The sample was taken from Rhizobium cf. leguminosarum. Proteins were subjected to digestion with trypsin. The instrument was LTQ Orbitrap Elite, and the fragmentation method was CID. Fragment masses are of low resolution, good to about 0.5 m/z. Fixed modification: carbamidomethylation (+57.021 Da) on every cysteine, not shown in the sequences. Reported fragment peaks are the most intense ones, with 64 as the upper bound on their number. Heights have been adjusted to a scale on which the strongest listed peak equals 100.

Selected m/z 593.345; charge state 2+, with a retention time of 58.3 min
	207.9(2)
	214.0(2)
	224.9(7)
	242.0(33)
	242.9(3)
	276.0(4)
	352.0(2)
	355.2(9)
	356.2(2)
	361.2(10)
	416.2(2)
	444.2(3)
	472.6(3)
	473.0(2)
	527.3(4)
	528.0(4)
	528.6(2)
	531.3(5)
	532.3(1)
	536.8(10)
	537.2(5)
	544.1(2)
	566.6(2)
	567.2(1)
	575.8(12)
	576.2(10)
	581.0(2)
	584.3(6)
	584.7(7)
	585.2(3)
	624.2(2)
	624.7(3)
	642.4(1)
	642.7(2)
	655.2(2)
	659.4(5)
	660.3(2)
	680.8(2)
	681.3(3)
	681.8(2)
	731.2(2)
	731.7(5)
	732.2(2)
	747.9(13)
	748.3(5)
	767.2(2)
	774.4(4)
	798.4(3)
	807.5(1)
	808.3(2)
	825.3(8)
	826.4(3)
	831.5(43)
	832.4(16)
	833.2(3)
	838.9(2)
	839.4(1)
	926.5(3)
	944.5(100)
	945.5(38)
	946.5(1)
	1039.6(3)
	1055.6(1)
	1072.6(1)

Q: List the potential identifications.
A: IQIGDQAVTLK [85%]

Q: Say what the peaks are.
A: [(361.2, "y3"), (531.3, "y5"), (659.4, "y6"), (774.4, "y7"), (831.5, "y8"), (944.5, "y9"), (536.8, "y10++"), (242.0, "b2"), (355.2, "b3"), (527.3, "b5"), (655.2, "b6"), (825.3, "b8"), (1039.6, "b10"), (224.9, "b2-NH3"), (808.3, "b8-NH3"), (584.3, "precursor-H2O++"), (356.2, "b3 isotope"), (532.3, "y5 isotope"), (660.3, "y6 isotope"), (826.4, "b8 isotope"), (832.4, "y8 isotope"), (945.5, "y9 isotope")]